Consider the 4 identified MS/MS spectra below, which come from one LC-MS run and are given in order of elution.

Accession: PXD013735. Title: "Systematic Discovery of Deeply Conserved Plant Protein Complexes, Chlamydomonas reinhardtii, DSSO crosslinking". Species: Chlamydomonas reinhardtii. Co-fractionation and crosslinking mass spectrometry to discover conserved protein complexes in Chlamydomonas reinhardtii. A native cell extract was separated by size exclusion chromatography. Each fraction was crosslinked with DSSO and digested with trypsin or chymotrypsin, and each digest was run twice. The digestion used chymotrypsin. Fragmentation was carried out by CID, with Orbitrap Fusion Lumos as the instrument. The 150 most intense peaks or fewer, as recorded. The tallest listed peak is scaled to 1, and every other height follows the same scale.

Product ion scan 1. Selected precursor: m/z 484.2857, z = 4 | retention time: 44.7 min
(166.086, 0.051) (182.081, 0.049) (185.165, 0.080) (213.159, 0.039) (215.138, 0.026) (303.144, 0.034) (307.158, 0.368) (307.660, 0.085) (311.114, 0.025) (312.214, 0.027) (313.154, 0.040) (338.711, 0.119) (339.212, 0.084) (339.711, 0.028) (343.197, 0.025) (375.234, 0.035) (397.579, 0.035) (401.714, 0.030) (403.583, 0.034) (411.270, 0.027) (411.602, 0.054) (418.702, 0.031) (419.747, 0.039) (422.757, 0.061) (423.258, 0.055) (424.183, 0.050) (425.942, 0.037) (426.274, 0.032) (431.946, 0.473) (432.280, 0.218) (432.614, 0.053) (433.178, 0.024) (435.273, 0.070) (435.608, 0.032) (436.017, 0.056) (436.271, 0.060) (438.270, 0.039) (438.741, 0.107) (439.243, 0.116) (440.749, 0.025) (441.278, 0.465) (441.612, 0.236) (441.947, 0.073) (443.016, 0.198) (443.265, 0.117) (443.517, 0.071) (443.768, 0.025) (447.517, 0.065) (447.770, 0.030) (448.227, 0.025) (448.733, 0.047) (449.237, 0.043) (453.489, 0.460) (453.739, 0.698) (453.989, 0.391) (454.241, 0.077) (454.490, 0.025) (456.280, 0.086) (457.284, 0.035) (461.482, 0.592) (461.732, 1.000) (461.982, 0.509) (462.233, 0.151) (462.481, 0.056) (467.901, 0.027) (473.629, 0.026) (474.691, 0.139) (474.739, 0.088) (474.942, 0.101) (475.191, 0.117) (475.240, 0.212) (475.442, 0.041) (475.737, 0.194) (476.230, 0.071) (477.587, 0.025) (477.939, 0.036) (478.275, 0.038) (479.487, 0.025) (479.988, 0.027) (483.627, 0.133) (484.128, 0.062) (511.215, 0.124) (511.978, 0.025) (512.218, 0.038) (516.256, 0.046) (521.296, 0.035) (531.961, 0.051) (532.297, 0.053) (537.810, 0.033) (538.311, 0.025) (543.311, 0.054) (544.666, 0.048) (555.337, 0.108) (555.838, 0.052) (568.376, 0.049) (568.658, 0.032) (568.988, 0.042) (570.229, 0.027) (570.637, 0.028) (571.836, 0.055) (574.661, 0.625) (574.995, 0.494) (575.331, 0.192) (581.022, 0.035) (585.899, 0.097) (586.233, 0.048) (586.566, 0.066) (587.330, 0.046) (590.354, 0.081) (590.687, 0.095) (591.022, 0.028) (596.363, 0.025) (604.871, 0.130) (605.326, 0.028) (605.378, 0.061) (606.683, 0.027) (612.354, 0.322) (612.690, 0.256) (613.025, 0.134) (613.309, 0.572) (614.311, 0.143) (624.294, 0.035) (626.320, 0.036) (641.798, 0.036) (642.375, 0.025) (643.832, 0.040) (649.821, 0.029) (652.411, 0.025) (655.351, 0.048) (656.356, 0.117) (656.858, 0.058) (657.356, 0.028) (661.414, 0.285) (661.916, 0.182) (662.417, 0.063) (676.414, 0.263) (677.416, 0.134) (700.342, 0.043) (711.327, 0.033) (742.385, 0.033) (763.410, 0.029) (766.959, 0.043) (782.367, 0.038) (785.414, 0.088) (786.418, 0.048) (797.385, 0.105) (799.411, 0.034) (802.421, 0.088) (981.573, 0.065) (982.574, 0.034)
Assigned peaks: [(166.086, "y1"), (185.165, "a2"), (213.159, "b2"), (303.144, "y2"), (307.158, "y5 2+"), (307.660, "y5 2+ isotope"), (312.214, "b6 2+"), (403.583, "b12 3+"), (411.270, "internal KPGK"), (441.278, "b13 3+"), (441.612, "b13 3+ isotope"), (441.947, "b13 3+ 2nd isotope"), (448.227, "internal PNVH"), (473.629, "b14 3+"), (516.256, "y4"), (531.961, "y15 3+"), (532.297, "y15 3+ isotope"), (544.666, "b16 3+"), (574.661, "y16 3+"), (574.995, "y16 3+ isotope"), (575.331, "y16 3+ 2nd isotope"), (590.354, "b17 3+"), (590.687, "b17 3+ isotope"), (591.022, "b17 3+ 2nd isotope"), (596.363, "b12-NH3 2+"), (604.871, "b12 2+"), (605.378, "b12 2+ isotope"), (612.354, "y17 3+"), (612.690, "y17 3+ isotope"), (613.025, "y17 3+ 2nd isotope"), (613.309, "y5"), (614.311, "y5 isotope"), (652.411, "b13-H2O 2+"), (656.356, "y12 2+"), (656.858, "y12 2+ isotope"), (657.356, "y12 2+ 2nd isotope"), (661.414, "b13 2+"), (661.916, "b13 2+ isotope"), (662.417, "b13 2+ 2nd isotope"), (766.959, "b15 2+")]
Proposed peptide: VIKPGKGTKLGEIPNVHF
Conf.: confident
Other possibilities: none close

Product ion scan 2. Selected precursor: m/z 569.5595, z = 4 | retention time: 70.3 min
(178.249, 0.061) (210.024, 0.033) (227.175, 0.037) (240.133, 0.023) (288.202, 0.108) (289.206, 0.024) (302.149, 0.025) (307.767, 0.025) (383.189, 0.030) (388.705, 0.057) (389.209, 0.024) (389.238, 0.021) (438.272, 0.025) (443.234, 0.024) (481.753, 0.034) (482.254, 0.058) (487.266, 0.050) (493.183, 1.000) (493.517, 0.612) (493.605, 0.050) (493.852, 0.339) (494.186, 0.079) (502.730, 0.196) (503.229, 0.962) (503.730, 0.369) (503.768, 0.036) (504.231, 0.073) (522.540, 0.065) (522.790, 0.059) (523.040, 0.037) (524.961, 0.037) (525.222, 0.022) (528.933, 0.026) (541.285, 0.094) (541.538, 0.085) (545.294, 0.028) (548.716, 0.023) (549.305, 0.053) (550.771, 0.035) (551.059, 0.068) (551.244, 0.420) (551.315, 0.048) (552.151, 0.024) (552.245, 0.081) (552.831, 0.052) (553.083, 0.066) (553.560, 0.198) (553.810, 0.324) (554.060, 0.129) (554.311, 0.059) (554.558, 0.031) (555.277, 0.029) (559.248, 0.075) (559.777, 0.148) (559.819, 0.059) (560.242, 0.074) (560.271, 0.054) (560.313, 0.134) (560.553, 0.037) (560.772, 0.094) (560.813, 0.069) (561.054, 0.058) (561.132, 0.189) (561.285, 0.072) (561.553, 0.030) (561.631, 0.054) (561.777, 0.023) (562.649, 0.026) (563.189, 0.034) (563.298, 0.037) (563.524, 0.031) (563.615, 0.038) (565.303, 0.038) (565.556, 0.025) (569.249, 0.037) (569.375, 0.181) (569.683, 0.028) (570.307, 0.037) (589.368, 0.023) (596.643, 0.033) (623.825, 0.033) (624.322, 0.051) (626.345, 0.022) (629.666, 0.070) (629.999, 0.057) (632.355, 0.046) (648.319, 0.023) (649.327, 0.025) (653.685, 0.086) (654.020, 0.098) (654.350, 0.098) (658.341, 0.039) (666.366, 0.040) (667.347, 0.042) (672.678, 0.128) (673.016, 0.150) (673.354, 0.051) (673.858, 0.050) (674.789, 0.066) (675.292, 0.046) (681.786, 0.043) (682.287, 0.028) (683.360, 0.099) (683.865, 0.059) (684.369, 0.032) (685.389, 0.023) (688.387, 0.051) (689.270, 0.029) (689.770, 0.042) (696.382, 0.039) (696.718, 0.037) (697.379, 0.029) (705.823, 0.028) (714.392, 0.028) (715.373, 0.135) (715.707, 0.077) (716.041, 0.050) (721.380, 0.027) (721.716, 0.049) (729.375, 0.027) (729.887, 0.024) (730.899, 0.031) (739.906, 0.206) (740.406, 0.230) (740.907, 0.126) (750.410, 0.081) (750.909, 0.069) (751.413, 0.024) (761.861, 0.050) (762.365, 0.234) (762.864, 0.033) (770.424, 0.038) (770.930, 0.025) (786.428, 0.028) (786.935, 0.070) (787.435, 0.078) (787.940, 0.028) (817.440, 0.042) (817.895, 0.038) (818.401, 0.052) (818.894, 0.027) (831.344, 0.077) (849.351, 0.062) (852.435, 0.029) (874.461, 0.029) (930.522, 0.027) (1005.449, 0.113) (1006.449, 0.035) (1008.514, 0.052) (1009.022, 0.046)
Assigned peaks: [(388.705, "b7 2+"), (389.209, "b7 2+ isotope"), (389.238, "y3"), (503.229, "b5-H2O"), (504.231, "b5-H2O isotope"), (522.540, "y19 4+"), (522.790, "y19 4+ isotope"), (523.040, "y19 4+ 2nd isotope"), (550.771, "b11-H2O 2+"), (553.560, "prec-CH4SO 4+"), (553.810, "prec-CH4SO 4+ isotope"), (554.060, "prec-CH4SO 4+ 2nd isotope"), (554.311, "prec-CH4SO 4+ 3rd isotope"), (559.777, "b11 2+"), (565.303, "prec-NH3 4+"), (565.556, "prec-NH3 4+ isotope"), (570.307, "internal PGGMKV"), (596.643, "b17 3+"), (623.825, "b12 2+"), (629.666, "b18 3+"), (629.999, "b18 3+ isotope"), (653.685, "y18 3+"), (654.020, "y18 3+ isotope"), (654.350, "y18 3+ 2nd isotope"), (672.678, "b19 3+"), (673.016, "b19 3+ isotope"), (673.354, "b19 3+ 2nd isotope"), (688.387, "y6"), (696.382, "y19 3+"), (696.718, "y19 3+ isotope"), (715.373, "b20 3+"), (715.707, "b20 3+ isotope"), (716.041, "b20 3+ 2nd isotope"), (721.380, "b14-NH3 2+"), (750.410, "y14 2+"), (750.909, "y14 2+ isotope"), (751.413, "y14 2+ 2nd isotope"), (930.522, "y8"), (1008.514, "b19 2+"), (1009.022, "b19 2+ isotope")]
Proposed peptide: STKGM(+15.99)RVPGGMKVIEEAVEKL
Conf.: probable
Other possibilities: none close

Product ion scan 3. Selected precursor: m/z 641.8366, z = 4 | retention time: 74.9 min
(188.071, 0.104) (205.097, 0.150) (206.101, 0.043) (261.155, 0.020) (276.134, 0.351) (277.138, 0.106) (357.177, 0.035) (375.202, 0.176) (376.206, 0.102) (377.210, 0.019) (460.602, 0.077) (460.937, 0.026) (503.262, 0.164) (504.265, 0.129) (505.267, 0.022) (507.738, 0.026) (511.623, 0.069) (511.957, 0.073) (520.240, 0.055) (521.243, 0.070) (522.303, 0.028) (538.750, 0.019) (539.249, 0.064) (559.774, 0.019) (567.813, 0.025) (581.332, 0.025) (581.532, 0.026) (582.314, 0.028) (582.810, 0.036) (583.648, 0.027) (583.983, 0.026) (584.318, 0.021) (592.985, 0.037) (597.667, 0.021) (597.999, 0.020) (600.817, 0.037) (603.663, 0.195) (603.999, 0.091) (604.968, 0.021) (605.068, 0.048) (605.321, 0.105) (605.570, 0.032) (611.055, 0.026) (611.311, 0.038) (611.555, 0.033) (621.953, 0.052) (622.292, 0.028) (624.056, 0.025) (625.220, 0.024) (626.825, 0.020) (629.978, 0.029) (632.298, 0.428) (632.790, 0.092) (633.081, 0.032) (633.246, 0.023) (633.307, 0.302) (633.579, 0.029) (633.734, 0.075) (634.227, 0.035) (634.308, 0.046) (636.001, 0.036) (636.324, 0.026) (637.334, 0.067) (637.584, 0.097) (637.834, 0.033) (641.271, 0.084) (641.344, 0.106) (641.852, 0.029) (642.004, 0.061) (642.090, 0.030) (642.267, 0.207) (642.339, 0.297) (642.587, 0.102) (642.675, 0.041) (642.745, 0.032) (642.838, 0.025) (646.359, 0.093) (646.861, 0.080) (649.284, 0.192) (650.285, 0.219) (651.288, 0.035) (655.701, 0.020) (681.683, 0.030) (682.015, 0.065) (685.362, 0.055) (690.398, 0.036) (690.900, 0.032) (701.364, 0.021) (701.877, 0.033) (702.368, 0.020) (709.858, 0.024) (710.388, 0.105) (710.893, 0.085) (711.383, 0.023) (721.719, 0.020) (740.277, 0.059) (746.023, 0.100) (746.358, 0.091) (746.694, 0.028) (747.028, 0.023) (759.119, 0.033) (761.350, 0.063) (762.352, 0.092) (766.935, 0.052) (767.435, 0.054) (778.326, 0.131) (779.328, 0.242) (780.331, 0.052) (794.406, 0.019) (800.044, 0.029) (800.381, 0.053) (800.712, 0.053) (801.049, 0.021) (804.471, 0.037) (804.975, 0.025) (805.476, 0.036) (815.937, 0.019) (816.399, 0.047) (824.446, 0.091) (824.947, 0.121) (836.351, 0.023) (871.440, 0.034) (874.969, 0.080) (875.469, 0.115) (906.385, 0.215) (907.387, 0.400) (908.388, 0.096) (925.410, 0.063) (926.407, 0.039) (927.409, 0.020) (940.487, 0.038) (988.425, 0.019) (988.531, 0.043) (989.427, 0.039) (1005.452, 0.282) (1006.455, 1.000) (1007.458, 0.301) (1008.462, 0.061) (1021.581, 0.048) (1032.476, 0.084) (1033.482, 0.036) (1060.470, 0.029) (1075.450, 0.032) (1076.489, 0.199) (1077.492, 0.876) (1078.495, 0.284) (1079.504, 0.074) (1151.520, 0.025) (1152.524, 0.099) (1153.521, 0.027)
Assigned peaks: [(507.738, "b9-H2O 2+"), (511.623, "y12 3+"), (511.957, "y12 3+ isotope"), (522.303, "y4"), (582.314, "y9 2+"), (582.810, "y9 2+ isotope"), (583.648, "y14 3+"), (583.983, "y14 3+ isotope"), (584.318, "y14 3+ 2nd isotope"), (637.334, "y5"), (637.584, "prec-NH3 4+"), (637.834, "prec-NH3 4+ isotope"), (646.359, "y10 2+"), (646.861, "y10 2+ isotope"), (681.683, "b17 3+"), (682.015, "b17 3+ isotope"), (685.362, "b6"), (701.364, "b12 2+"), (701.877, "y11-NH3 2+"), (710.388, "y11 2+"), (710.893, "y11 2+ isotope"), (766.935, "y12 2+"), (767.435, "y12 2+ isotope"), (815.937, "y13-NH3 2+"), (816.399, "b7"), (824.446, "y13 2+"), (824.947, "y13 2+ isotope"), (874.969, "y14 2+"), (875.469, "y14 2+ isotope"), (940.487, "y15 2+"), (1032.476, "b9"), (1033.482, "b9 isotope")]
Proposed peptide: ALRESQMTDIQKQIREDVTRF
Conf.: probable
Other possibilities: none close

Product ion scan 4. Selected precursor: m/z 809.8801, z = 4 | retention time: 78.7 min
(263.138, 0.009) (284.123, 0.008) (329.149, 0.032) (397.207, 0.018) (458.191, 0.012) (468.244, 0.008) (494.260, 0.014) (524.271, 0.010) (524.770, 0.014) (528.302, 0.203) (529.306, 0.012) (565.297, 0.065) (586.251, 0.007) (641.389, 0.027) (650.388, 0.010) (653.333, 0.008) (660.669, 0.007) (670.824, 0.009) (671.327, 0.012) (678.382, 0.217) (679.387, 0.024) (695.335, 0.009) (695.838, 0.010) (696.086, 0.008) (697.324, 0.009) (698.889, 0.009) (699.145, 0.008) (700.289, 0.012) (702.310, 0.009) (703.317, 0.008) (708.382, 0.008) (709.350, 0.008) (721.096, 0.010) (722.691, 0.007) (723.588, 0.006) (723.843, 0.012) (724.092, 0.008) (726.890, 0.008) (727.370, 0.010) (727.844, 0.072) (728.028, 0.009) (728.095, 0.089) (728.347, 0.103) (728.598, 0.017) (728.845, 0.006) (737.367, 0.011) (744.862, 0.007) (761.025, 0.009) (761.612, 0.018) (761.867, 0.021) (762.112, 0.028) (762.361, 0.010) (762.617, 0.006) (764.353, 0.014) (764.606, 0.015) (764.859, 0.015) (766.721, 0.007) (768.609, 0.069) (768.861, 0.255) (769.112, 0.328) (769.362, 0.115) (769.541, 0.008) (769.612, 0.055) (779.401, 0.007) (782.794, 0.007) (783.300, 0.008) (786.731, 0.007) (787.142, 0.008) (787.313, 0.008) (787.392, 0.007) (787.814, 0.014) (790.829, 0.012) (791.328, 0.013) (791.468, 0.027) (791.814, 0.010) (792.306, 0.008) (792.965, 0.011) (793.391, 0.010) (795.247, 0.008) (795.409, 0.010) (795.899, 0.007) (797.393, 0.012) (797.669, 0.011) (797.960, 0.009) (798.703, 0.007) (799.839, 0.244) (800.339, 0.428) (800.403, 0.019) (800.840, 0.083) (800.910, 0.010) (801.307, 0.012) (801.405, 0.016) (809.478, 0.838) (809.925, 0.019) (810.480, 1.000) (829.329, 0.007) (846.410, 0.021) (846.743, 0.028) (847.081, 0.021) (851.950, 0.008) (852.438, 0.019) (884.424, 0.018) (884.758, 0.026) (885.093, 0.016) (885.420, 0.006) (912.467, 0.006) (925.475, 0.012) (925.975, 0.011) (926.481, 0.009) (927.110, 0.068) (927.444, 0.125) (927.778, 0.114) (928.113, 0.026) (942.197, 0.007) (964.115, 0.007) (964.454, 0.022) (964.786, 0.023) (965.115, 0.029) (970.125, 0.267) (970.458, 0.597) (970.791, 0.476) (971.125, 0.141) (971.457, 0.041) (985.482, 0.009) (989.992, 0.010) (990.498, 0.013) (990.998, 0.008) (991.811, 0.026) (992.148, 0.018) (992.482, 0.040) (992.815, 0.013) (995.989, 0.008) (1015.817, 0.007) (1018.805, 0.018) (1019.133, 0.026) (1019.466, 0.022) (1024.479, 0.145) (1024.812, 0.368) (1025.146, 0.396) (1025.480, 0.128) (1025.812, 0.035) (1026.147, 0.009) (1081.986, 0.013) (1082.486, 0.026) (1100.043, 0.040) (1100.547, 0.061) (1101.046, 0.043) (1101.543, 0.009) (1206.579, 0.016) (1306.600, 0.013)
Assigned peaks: [(329.149, "y2"), (397.207, "b4"), (458.191, "y3"), (586.251, "y4"), (700.289, "y5"), (829.329, "y6"), (846.410, "b22 3+"), (846.743, "b22 3+ isotope"), (847.081, "b22 3+ 2nd isotope"), (884.424, "b23 3+"), (884.758, "b23 3+ isotope"), (885.093, "b23 3+ 2nd isotope"), (885.420, "b23 3+ 3rd isotope"), (925.475, "b16 2+"), (925.975, "b16 2+ isotope"), (926.481, "b16 2+ 2nd isotope"), (927.110, "b24 3+"), (927.444, "b24 3+ isotope"), (927.778, "b24 3+ 2nd isotope"), (928.113, "b24 3+ 3rd isotope"), (970.125, "b25 3+"), (970.458, "b25 3+ isotope"), (970.791, "b25 3+ 2nd isotope"), (971.125, "b25 3+ 3rd isotope"), (989.992, "b17 2+"), (990.498, "b17 2+ isotope"), (990.998, "b17 2+ 2nd isotope"), (1024.479, "b26 3+"), (1024.812, "b26 3+ isotope"), (1025.146, "b26 3+ 2nd isotope"), (1025.480, "b26 3+ 3rd isotope")]
Proposed peptide: GELPEHIRINDTDVIFEGEDKENQEYF
Conf.: probable
Other possibilities: none close